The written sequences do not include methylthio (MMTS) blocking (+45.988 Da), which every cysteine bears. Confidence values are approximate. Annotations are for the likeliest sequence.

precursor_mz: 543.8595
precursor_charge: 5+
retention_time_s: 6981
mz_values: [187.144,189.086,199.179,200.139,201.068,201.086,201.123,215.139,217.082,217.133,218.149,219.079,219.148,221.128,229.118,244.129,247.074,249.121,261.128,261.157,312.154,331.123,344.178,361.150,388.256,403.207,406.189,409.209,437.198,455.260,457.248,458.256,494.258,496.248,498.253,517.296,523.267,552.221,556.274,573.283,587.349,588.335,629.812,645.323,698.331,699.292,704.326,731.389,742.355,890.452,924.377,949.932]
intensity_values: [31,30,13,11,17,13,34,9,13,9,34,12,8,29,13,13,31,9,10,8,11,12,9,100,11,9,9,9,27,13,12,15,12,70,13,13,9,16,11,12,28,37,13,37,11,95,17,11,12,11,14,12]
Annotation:
y2-H2O	200.14
y2-NH3	201.12
y2	218.15
a2	219.08
b2	247.07
y4	388.26
b7^2+	409.21
y5	517.30
y11^2+	556.27
y6	588.34
y12^2+	629.81
y13^2+	698.33
b6	704.33
y18^2+	949.93
Candidate: MDTDKLISEAESHFSQGNHAEAVAK
How sure: 0.90
Formula: C114H179N33O42S
Theoretical neutral mass: 2714.2606 Da
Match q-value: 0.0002
Protein match: [PIN+] prion protein RNQ1 (RNQ1, P25367)
Residues: 1-25
Taxon: Saccharomyces cerevisiae
Neutral mass: 2714.261 Da
Residues whose order the peaks leave open: M1-D2, T3-L6, S8-S12, S15-H19, A22-V23, A24-K25

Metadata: The sample was prepared from Saccharomyces cerevisiae. The sample: material: whole cell lysate, affinity pulldown eluate; medium: YPD; time: mid-exponential phase. The digestion used trypsin. MS instrument: Q Exactive.